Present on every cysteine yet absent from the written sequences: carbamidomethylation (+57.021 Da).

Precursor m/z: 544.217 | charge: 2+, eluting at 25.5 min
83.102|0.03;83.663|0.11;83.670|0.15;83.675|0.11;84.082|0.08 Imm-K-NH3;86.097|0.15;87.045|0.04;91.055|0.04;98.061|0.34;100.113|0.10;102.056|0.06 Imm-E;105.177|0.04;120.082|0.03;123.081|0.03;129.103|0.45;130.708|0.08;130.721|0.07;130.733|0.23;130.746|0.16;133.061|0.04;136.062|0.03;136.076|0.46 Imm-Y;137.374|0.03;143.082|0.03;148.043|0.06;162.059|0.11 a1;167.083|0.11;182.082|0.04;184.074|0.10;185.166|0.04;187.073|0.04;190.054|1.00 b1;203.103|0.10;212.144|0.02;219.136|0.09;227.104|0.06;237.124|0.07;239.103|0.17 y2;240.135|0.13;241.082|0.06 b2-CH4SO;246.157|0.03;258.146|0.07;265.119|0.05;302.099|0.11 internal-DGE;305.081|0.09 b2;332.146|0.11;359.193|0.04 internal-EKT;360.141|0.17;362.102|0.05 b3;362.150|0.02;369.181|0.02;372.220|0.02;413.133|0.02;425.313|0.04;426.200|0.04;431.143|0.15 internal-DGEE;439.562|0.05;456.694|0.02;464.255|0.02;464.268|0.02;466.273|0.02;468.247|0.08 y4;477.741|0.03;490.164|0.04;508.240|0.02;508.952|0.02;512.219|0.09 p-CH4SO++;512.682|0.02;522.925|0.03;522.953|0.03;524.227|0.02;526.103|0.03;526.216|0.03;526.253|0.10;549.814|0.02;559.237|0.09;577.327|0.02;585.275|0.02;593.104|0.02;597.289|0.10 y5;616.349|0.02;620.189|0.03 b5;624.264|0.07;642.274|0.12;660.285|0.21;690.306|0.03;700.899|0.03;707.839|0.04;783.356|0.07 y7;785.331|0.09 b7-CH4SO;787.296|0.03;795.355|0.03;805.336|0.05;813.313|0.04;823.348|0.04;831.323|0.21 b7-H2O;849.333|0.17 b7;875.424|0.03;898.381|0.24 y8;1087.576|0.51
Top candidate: [+42.0106]-M[+15.9949]DGEEKTYG
Probability correct: 99%
Alternative assignments: none close
Bonds covered: 6 of 8
Protein: Elongin-C (ELOC, Q15369)
Position in protein: 1-9
Species: Homo sapiens
Order not fixed by the main ion series: K6-T7, Y8-G9

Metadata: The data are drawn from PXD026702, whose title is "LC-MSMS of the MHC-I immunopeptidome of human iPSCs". Derived from Homo sapiens. The peptides went into the measurement without being digested by a protease. Run on Q Exactive HF.